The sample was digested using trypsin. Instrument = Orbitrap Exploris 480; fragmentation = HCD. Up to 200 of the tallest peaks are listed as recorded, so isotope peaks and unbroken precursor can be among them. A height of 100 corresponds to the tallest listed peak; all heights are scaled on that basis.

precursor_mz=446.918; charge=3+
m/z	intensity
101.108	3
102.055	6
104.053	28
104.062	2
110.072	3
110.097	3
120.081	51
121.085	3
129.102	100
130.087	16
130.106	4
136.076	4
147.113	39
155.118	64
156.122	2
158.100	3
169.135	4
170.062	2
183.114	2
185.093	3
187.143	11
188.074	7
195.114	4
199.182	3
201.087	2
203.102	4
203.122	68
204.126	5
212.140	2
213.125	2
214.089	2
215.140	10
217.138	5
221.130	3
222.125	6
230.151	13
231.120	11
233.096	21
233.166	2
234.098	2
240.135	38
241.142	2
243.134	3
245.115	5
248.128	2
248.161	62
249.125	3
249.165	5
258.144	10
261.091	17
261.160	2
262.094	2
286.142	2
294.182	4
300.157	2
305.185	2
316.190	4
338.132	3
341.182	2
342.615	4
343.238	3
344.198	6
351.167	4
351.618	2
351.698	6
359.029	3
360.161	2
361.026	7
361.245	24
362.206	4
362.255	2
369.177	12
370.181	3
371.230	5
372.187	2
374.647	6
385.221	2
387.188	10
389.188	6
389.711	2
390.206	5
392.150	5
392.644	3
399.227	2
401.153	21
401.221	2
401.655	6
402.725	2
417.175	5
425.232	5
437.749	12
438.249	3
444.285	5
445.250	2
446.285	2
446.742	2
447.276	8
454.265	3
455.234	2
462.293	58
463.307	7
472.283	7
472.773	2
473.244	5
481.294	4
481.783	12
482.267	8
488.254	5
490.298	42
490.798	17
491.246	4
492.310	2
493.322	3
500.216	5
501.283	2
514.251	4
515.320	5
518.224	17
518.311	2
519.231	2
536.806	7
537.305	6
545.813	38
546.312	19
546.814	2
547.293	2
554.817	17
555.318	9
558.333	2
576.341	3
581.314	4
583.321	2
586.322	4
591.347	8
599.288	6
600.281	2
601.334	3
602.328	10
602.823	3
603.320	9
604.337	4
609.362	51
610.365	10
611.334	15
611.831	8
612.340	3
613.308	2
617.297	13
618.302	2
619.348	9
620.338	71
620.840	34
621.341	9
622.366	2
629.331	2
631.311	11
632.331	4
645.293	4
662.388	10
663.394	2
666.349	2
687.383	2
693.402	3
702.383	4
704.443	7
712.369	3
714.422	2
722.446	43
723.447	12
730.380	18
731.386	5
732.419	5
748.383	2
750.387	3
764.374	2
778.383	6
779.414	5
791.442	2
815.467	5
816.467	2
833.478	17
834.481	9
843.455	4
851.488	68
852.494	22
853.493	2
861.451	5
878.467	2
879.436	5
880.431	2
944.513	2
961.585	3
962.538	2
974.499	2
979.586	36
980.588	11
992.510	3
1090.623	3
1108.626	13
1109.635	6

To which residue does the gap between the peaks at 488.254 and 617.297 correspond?
The match is glutamate (E): gap 129.043, residue mass 129.043.

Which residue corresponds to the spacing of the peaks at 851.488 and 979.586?
Difference 128.098, in line with lysine (K) (residue mass 128.095).

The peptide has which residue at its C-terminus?
Residue: lysine (K).

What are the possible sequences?
  VMEKELFTLTK (0.99)

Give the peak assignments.
129.10 -> y1-H2O | 620.34 -> y10(2+) | 851.49 -> y7 | 203.12 -> a2 | 248.16 -> y2 | 462.29 -> y4 | 609.36 -> y5 | 120.08 -> immonium F | 722.45 -> y6 | 490.30 -> y8(2+) | 147.11 -> y1 | 545.81 -> y9-H2O(2+) | 240.14 -> internal-EK-H2O | 979.59 -> y8 | 620.84 -> y10(2+) iso1 | 104.05 -> immonium M | 361.25 -> y3 | 852.49 -> y7 iso1 | 233.10 -> internal-ME-CO | 546.31 -> y9-H2O(2+) iso1 | 730.38 -> b6 | 833.48 -> y7-H2O | 490.80 -> y8(2+) iso1 | 261.09 -> internal-ME | 554.82 -> y9(2+) | 130.09 -> y1-NH3 | 611.33 -> y10-H2O(2+) | 617.30 -> b5 | 230.15 -> y2-H2O | 1108.63 -> y9 | 481.78 -> y8-NH3(2+) | 723.45 -> y6 iso1 | 369.18 -> internal-EKE-H2O | 980.59 -> y8 iso1 | 187.14 -> internal-TL-CO | 387.19 -> internal-EKE | 610.37 -> y5 iso1 | 258.14 -> internal-EK | 215.14 -> internal-TL | 834.48 -> y7-H2O iso1 | 621.34 -> y10(2+) iso2 | 555.32 -> y9(2+) iso1 | 591.35 -> y5-H2O | 611.83 -> y10-H2O(2+) iso1 | 102.06 -> immonium E | 1109.64 -> y9 iso1 | 389.19 -> internal-MEK | 344.20 -> internal-LFT-H2O | 599.29 -> b5-H2O | 249.17 -> y2 iso1 | 204.13 -> a2 iso1 | 444.29 -> y4-H2O | 371.23 -> internal-KEL | 488.25 -> b4 | 731.39 -> b6 iso1 | 130.11 -> y1-H2O iso1 | 362.21 -> internal-LFT | 702.38 -> a6 | 481.29 -> y8-H2O(2+) | 712.37 -> b6-H2O | 243.13 -> internal-EL | 221.13 -> internal-FT-CO | 343.24 -> y3-H2O | 1090.62 -> y9-H2O | 101.11 -> immonium K | 249.13 -> internal-FT | 121.09 -> immonium F iso1 | 370.18 -> internal-EKE-H2O iso1 | 261.16 -> internal-LF | 853.49 -> y7 iso2 | 618.30 -> b5 iso1 | 546.81 -> y9-H2O(2+) iso2 | 360.16 -> b3 | 233.17 -> internal-LF-CO | 262.09 -> internal-ME iso1 | 305.19 -> y5(2+) | 234.10 -> internal-ME-CO iso1

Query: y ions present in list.
y1, y2, y3, y4, y5, y6, y7, y8, y9 and y10.

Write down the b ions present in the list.
b3, b4, b5 and b6.